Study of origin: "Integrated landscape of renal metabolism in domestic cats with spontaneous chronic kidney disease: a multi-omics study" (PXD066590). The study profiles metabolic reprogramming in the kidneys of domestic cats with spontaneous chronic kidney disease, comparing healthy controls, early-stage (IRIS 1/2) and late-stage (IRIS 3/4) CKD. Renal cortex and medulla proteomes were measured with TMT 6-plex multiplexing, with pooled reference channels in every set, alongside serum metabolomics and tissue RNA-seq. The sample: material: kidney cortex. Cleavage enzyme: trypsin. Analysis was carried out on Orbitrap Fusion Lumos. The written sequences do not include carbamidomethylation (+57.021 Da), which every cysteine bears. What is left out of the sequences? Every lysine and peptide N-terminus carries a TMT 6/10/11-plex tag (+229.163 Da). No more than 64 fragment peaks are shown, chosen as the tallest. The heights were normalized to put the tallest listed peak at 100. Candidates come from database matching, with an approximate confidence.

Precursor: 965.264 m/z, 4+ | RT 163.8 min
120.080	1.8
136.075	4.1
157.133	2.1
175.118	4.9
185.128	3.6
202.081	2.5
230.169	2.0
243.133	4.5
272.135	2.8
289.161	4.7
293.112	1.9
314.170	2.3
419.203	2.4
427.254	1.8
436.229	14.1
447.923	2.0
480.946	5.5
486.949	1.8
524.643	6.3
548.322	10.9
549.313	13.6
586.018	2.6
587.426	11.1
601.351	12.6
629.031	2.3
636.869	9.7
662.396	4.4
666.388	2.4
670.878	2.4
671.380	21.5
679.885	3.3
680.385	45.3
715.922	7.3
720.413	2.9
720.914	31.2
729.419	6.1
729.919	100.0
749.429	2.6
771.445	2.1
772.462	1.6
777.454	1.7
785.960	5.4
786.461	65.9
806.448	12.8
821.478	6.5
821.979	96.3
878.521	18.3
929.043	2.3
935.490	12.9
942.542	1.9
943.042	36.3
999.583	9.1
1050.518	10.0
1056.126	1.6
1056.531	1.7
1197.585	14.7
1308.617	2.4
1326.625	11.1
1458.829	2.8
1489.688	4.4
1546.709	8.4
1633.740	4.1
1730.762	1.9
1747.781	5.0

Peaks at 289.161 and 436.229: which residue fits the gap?
Observed 147.068, residue mass 147.068, matched to phenylalanine (F).

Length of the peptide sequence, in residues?
31 residues in total.

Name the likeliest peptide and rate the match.
KPPTFGDASVIALELLNSGYEFDEGSIIFNR
ID confidence: 0.99
Other contenders: none

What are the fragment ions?
120.080 immonium F, 136.075 immonium Y, 157.133 internal IA-28, 175.118 y1, 185.128 internal IA, 202.081 internal NS, 230.169 whole tag, 243.133 internal LE, 272.135 y2-17, 289.161 y2, 293.112 internal YE, 314.170 internal ALE, 419.203 y3-17, 427.254 internal IALE, 436.229 y3, 549.313 y4, 587.426 b1, 601.351 b7^2+, 636.869 b8^2+, 662.396 y5, 671.380 b9-18^2+, 680.385 b9^2+, 720.914 b10-18^2+, 729.919 b10^2+, 749.429 y6, 777.454 b11-18^2+, 786.461 b11^2+, 806.448 y7, 821.979 b12^2+, 878.521 b13^2+, 935.490 y8, 943.042 b14^2+, 999.583 b15^2+, 1050.518 y9, 1056.126 b16^2+, 1197.585 y10, 1308.617 y11-18, 1326.625 y11, 1458.829 b10, 1489.688 y12, 1546.709 y13, 1633.740 y14, 1730.762 y15-17, 1747.781 y15

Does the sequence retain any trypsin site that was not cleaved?
The peptide contains none.